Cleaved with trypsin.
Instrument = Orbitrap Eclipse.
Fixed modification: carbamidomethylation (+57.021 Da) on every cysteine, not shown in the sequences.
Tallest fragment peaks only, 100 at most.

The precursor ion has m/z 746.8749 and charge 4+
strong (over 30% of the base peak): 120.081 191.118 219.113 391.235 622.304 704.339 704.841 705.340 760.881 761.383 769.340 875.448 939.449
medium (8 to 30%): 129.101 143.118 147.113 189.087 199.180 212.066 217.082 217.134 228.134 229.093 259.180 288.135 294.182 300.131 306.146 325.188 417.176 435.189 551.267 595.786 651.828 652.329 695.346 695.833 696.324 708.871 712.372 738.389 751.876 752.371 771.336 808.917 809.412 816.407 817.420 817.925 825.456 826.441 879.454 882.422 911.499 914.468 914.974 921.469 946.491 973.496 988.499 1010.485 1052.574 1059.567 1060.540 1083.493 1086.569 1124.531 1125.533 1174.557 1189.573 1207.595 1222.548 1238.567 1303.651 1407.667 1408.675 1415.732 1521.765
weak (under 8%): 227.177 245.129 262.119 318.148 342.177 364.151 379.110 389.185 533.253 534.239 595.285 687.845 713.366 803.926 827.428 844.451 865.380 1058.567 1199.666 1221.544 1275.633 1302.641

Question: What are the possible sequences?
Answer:
* FASEFNSSGRPLNILINNAGIM(+15.99)ACPFK (0.99)

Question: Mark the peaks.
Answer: imm F 120.081 | y1-H2O 129.101 | y1 147.113 | int. SE-CO 189.087 | a2 191.118 | int. IL-CO 199.180 | int. SE 217.082 | int. PF-CO 217.134 | b2 219.113 | int. IL 227.177 | int. LN 228.134 | int. NN 229.093 | int. PF 245.129 | int. FN 262.119 | b3-H2O 288.135 | y2 294.182 | int. NNA 300.131 | b3 306.146 | int. GIM(+15.99) 318.148 | int. PLN 325.188 | int. INN 342.177 | int. SEF 364.151 | int. M(+15.99)AC 379.110 | int. AGIM(+15.99) 389.185 | y3 391.235 | b4-H2O 417.176 | b4 435.189 | y4-H2O 533.253 | y4-NH3 534.239 | y4 551.267 | y5 622.304 | b13-NH3(2+) 695.833 | b13(2+) 704.339 | b13(2+) 13C 704.841 | y6-CH4SO 705.340 | b14-H2O(2+) 751.876 | b14-NH3(2+) 752.371 | b14(2+) 760.881 | b14(2+) 13C 761.383 | y6 769.340 | b15-NH3(2+) 808.917 | b15-NH3(2+) 13C 809.412 | b15(2+) 817.420 | b15(2+) 13C 817.925 | y8-CH4SO 875.448 | y7 882.422 | y8 939.449 | y9-CH4SO 946.491 | y9 1010.485 | b10 1083.493 | y10 1124.531 | y10 13C 1125.533 | y11-NH3 1221.544 | y11-NH3 13C 1222.548 | y11 1238.567 | b13 1407.667 | b13 13C 1408.675

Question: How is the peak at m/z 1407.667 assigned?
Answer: m/z 1407.667: b13, the first 13 residues (FASEFNSSGRPLN), charge 1+.

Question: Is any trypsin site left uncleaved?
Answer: No missed sites.

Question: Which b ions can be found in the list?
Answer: b2, b3, b4, b10, b13, b14 and b15.